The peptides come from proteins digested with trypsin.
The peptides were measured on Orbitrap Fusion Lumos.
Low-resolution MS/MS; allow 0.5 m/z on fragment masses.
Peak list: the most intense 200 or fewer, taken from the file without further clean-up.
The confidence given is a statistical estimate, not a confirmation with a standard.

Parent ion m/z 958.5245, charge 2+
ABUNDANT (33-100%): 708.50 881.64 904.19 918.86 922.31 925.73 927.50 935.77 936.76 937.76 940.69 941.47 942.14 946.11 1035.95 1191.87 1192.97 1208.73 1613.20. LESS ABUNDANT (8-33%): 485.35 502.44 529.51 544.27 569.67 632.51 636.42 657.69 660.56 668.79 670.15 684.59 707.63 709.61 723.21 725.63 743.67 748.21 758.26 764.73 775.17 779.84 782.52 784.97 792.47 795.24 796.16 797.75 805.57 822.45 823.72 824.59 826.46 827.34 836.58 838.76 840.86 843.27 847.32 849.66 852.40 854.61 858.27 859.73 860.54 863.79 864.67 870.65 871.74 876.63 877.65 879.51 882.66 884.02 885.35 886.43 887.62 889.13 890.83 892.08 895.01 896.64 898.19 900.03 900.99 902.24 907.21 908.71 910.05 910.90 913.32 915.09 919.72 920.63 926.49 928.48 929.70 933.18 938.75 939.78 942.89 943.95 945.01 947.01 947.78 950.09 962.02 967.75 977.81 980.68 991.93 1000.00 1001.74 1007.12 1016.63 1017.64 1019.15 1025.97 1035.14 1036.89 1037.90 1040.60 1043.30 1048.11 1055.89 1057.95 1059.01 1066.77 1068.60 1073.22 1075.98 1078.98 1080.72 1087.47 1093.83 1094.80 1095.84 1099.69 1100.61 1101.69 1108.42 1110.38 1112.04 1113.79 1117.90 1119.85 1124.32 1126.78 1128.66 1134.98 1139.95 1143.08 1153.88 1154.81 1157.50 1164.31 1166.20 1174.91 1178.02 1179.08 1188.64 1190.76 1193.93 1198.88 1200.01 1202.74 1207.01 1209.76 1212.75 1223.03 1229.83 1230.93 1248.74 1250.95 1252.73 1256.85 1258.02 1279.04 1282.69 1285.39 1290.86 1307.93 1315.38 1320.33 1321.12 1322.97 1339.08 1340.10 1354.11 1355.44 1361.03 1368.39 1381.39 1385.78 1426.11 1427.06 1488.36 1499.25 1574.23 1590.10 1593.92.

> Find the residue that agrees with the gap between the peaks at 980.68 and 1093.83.
Spacing 113.15 -> leucine or isoleucine (L/I), residue mass 113.08.

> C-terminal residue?
Lysine (K)

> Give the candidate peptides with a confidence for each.
IDVYSFGVVLYEIISAK
Confidence: 0.99

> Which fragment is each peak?
660.56 (y6), 725.63 (b6), 782.52 (b7), 823.72 (y7), 881.64 (b8), 936.76 (y8), 980.68 (b9), 1035.95 (y9), 1036.89 (y9 isotope), 1093.83 (b10), 1134.98 (y10), 1191.87 (y11), 1192.97 (y11 isotope), 1256.85 (b11)

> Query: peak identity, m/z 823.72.
The peak at m/z 823.72 belongs to y7, i.e. the last 7 residues (YEIISAK), charge 1+.

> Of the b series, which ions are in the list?
b6, b7, b8, b9, b10 and b11.